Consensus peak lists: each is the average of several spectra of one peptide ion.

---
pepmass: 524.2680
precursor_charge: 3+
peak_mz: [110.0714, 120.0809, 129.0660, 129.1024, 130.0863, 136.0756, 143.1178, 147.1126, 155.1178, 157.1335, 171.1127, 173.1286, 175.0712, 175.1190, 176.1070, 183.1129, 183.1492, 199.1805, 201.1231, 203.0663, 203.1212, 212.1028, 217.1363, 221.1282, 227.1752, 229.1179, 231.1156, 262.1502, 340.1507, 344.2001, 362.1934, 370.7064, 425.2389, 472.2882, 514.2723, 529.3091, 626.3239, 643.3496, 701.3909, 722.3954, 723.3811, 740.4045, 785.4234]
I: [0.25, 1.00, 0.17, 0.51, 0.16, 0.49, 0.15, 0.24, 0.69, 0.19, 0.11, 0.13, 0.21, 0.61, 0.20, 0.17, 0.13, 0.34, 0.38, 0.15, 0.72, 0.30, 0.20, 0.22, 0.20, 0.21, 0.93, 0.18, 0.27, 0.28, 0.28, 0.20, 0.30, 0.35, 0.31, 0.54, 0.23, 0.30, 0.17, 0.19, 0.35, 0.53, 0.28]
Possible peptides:
#1 VMILDSGDPNGPLSR	very strong
Elemental formula: C66H111N19O23S | Calculated mass: 1569.7821 Da | Intensity explained: 56% | Taxon: Escherichia coli | Residues whose order the peaks leave open: V1-M2, L4-D8, P12-L13
Ions assigned: 175.1190 [y1]; 262.1502 [y2]; 472.2882 [y4]; 529.3091 [y5]; 643.3496 [y6]; 740.4045 [y7]; 370.7064 [y7++]; 231.1156 [b2]; 344.2001 [b3]; 626.3239 [y6-NH3]; 722.3954 [y7-H2O]; 723.3811 [y7-NH3]; 362.1934 [y7-NH3++]; 203.1212 [a2]; 173.1286 [internal LS-CO]; 175.0712 [internal DS-CO]; 183.1129 [internal LS-H2O]; 199.1805 [internal IL-CO]; 201.1231 [internal LS]; 203.0663 [internal DS]; 212.1028 [internal PN]; 227.1752 [internal IL]; 229.1179 [internal LD]

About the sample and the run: The sample was taken from Escherichia coli. For these spectra the fragmentation method was HCD.